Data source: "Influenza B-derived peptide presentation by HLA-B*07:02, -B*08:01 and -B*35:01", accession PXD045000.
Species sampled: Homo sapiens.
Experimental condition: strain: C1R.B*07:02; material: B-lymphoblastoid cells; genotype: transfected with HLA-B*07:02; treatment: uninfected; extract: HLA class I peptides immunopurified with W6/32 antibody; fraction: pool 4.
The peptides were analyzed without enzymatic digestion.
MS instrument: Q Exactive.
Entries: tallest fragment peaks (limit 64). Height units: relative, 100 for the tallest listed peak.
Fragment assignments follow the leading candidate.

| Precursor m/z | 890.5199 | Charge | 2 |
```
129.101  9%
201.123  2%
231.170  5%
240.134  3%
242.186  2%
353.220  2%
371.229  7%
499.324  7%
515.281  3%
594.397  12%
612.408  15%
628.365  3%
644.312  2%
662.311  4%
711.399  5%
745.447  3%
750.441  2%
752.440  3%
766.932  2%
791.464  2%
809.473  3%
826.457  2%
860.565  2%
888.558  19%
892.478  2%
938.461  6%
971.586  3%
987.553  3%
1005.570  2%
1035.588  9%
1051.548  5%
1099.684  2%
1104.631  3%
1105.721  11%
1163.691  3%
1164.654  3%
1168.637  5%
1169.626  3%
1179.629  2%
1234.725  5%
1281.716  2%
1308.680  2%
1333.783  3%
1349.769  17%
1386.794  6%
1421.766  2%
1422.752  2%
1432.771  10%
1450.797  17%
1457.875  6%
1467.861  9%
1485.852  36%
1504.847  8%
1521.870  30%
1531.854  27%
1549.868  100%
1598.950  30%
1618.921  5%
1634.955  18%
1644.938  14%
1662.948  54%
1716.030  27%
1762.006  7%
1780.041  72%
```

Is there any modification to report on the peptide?
Yes. To be listed: oxidation on M8.

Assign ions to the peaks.
231.170 y2 +IV; 745.447 y7; 892.478 y8 +M[Oxidation]; 1005.570 y9 +I; 1168.637 y10 +Y; 1281.716 y11 +I; 242.186 b2 +KI; 371.229 b3 +E; 499.324 b4 +K; 612.408 b5 +I; 888.558 b7 +YI; 1035.588 b8 +M[Oxidation]; 1163.691 b9 +K; 1234.725 b10 +A; 1450.797 b12 +DT; 1549.868 b13 +V; 1662.948 b14 +I; 987.553 y9-H2O; 1104.631 y10-CH4SO; 353.220 b3-H2O; 594.397 b5-H2O; 1099.684 b9-CH4SO; 1386.794 b12-CH4SO; 1531.854 b13-H2O; 766.932 b13-NH3^2; 1598.950 b14-CH4SO; 1644.938 b14-H2O; 860.565 a7; 1521.870 a13; 1634.955 a14; 1780.041 precursor; 201.123 int(TV)

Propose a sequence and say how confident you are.
KIEKIYIM[Oxidation]KADTVIV (0.99)